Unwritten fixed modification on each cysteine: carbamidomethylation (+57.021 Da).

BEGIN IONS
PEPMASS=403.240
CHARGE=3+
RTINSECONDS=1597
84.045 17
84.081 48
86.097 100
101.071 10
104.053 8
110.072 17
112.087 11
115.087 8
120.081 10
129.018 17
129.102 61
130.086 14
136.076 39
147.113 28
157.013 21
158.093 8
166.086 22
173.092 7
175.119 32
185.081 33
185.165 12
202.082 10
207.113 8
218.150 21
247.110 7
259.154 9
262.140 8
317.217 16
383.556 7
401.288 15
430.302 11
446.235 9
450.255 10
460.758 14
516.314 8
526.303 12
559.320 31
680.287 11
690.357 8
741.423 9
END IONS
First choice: RGPRPQDLIR
How sure: very strong
PTMs: none | Calculated mass: 1206.6945 Da | Intensity explained: 33% | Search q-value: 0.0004 | Protein: Signal recognition particle subunit SRP68 (srp68, A0A8C4HVI8) | Location: 383-392 | Species: Dicentrarchus labrax | Order not shown by the fragments: G2-R4, P5-Q6
Fragment annotation:
175.119 y1
401.288 y3
516.314 y4
741.423 y6
526.303 y9^2
460.758 b8^2
158.093 y1-NH3
450.255 b4-NH3
84.045 imm Q-NH3
86.097 imm L/I
101.071 imm Q
112.087 imm R-NH3

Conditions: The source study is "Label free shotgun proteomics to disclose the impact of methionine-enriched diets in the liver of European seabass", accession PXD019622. Organism: Dicentrarchus labrax. Sample details: material: liver; time: 85 days of feeding. Proteins were cut into peptides with trypsin. Acquisition instrument: Q Exactive.